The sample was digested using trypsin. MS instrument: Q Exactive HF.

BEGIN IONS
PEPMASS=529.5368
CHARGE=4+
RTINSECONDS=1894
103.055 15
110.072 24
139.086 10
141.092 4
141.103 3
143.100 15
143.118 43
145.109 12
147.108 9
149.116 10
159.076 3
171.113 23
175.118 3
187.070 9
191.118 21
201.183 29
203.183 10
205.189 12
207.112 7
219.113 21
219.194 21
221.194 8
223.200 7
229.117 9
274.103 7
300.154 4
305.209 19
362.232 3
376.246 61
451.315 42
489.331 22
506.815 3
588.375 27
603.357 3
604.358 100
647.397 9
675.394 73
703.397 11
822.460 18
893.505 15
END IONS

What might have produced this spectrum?
[+304.2054]-ALDAFAVADSFDHK[+304.2054]
Confidence: secure
Next best: n/a

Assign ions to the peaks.
H immonium (110.072), internal-AV-CO (143.118), internal-DA-CO (159.076), internal-AV (171.113), internal-DA (187.070), internal-AF-CO (191.118), internal-AF (219.113), internal-LD (229.117), internal-ADS (274.103), internal-LDA (300.154), cleaved tag (305.209), b1 (376.246), y1 (451.315), b2 (489.331), y2 (588.375), b3 (604.358), a4 (647.397), b4 (675.394), y3 (703.397), b5 (822.460), b6 (893.505)

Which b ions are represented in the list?
b1, b2, b3, b4, b5 and b6.

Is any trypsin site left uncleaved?
None were missed.